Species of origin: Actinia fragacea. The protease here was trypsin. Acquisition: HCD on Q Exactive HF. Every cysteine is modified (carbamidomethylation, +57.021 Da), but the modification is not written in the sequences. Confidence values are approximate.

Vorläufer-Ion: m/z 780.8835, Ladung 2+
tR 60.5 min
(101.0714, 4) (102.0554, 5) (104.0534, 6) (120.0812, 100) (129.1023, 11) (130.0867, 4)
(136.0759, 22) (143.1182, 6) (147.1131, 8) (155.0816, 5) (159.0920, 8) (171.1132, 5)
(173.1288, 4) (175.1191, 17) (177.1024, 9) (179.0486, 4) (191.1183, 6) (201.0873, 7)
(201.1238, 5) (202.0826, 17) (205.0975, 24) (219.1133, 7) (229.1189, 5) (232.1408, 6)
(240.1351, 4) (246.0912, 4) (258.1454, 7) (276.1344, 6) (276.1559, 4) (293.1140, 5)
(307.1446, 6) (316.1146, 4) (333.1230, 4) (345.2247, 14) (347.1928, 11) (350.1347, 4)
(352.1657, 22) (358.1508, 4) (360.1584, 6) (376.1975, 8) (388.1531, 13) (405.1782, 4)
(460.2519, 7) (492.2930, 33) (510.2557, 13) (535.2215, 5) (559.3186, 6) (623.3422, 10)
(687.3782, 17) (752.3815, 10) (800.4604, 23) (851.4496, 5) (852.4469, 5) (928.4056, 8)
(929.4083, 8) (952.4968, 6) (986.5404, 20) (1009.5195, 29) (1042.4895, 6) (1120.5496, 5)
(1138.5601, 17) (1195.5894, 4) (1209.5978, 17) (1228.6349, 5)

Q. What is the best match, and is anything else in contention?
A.
  FGFAEGTVELYAEK	0.99

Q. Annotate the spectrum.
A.
| m/z | ion |
|---|---|
| 120.0812 | immonium F |
| 1009.5195 | y9+ |
| 205.0975 | b2+ |
| 352.1657 | b3+ |
| 136.0759 | immonium Y |
| 1138.5601 | y10+ |
| 1209.5978 | y11+ |
| 510.2557 | y4+ |
| 347.1928 | y3+ |
| 129.1023 | y1-H2O+ |
| 752.3815 | y6+ |
| 623.3422 | y5+ |
| 177.1024 | a2+ |
| 147.1131 | y1+ |
| 219.1133 | int. FA |
| 201.0873 | int. AE |
| 258.1454 | y2-H2O+ |
| 276.1344 | int. GFA |
| 952.4968 | y8+ |
| 191.1183 | int. FA-CO |
| 201.1238 | int. TV |
| 852.4469 | y7+ isotope |
| 851.4496 | y7+ |
| 229.1189 | int. VE |
| 102.0554 | immonium E |
| 1120.5496 | y10-H2O+ |
| 276.1559 | y2+ |
| 173.1288 | int. TV-CO |
| 130.0867 | y1-NH3+ |
| 405.1782 | int. GFAE |

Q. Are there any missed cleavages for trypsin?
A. Zero missed sites.

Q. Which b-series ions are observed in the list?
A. b2 and b3.